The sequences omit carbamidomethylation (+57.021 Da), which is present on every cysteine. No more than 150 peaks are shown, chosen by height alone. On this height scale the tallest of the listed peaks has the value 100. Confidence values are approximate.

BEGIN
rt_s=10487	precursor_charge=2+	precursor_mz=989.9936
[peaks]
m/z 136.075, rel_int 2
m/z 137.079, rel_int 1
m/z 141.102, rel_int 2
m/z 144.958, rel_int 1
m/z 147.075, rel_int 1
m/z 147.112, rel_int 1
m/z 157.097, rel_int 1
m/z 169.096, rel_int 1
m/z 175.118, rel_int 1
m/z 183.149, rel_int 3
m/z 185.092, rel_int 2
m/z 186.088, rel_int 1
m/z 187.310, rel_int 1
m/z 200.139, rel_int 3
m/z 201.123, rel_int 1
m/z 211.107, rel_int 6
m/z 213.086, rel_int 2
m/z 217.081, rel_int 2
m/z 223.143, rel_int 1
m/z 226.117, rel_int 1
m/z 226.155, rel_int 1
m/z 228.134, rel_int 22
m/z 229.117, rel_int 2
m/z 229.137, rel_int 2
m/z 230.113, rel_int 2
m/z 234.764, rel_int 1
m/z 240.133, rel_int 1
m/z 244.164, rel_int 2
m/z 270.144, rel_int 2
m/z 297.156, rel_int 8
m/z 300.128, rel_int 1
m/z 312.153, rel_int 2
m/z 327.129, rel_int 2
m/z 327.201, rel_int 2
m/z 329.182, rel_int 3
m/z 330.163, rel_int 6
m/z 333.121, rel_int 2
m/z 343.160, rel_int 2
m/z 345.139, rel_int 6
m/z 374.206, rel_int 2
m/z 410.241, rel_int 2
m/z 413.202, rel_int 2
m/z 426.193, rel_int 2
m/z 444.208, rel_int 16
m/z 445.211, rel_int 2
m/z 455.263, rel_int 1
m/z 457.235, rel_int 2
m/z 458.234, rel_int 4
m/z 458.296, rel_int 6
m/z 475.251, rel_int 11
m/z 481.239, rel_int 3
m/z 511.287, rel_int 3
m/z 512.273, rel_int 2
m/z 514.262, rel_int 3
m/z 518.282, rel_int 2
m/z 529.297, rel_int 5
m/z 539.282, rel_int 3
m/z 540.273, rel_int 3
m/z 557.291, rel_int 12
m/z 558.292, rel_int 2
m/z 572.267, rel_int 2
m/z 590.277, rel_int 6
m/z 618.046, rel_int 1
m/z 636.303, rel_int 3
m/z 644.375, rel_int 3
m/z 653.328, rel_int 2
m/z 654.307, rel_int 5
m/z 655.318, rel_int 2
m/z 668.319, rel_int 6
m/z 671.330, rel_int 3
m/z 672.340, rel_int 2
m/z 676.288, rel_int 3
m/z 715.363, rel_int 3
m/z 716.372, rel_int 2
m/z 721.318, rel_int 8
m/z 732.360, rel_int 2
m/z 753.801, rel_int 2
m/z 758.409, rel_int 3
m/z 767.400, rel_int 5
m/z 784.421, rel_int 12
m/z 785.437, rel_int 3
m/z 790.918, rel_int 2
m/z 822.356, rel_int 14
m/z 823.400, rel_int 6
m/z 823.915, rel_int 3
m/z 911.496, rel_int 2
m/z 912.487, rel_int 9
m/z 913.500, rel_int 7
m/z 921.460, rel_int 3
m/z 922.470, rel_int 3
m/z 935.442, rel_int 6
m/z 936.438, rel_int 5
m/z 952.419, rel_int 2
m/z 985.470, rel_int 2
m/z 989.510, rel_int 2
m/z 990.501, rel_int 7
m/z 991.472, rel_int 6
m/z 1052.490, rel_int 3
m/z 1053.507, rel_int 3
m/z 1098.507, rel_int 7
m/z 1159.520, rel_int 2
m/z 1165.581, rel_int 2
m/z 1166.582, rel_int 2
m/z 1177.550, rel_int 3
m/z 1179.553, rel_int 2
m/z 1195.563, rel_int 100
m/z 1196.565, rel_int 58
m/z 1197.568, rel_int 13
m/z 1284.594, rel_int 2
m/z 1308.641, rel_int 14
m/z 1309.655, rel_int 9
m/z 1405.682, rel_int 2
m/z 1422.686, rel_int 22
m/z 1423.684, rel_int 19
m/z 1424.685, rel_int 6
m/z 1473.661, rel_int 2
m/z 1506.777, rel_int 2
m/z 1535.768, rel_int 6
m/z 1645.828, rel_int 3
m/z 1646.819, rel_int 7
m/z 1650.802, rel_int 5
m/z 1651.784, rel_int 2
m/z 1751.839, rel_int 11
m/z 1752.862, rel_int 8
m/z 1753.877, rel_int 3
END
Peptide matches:
#1 VQTDINLPYLTMDSSGPK [confident]
Modified residues: none
Theoretical neutral mass: 1977.9717 Da
Error: +0.5 ppm
Backbone bonds with an ion: 14 of 17
Protein: Stress-70 protein, mitochondrial (HSPA9, P38646)
Residues whose order the peaks leave open: V1-Q2, S14-G16
Peak assignments: immonium Y = 136.075, y1 = 147.112, a2 = 200.139, internal DI-CO = 201.123, b2-NH3 = 211.107, internal TD = 217.081, y2-H2O = 226.155, b2 = 228.134, internal DI = 229.117, b2 isotope = 229.137, internal QT = 230.113, y2 = 244.164, b3-NH3 = 312.153, internal QTD-H2O = 327.129, b3 = 329.182, internal TDI = 330.163, internal DIN = 343.160, internal QTD = 345.139, internal LPY = 374.206, b4-H2O = 426.193, b4 = 444.208, b4 isotope = 445.211, y5-H2O = 457.235, y5 = 475.251, a5 = 529.297, b5-H2O = 539.282, b5-NH3 = 540.273, b5 = 557.291, b5 isotope = 558.292, y6-H2O = 572.267, y6 = 590.277, b6-H2O = 653.328, b6-NH3 = 654.307, b6 = 671.330, y7 = 721.318, b7-NH3 = 767.400, b7 = 784.421, y8 = 822.356, y9 = 935.442, y9 isotope = 936.438, y10 = 1098.507, y11-H2O = 1177.550, y11 = 1195.563, y11 isotope = 1196.565, y11 2nd isotope = 1197.568, y12 = 1308.641, y12 isotope = 1309.655, y13-NH3 = 1405.682, y13 = 1422.686, y13 isotope = 1423.684, y13 2nd isotope = 1424.685, y14 = 1535.768, y15 = 1650.802, y16 = 1751.839

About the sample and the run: Taxonomy: Homo sapiens. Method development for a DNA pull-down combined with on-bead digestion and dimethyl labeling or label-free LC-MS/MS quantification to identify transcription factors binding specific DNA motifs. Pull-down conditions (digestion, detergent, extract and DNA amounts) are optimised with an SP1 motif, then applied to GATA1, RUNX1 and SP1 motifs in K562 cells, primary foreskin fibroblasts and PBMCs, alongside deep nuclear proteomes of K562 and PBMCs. Experimental condition: strain: K562; treatment: none (nuclear proteome); extract: nuclear extract, FASP digest; method: label-free, UPS2 spike-in. Precursor fragmentation: HCD.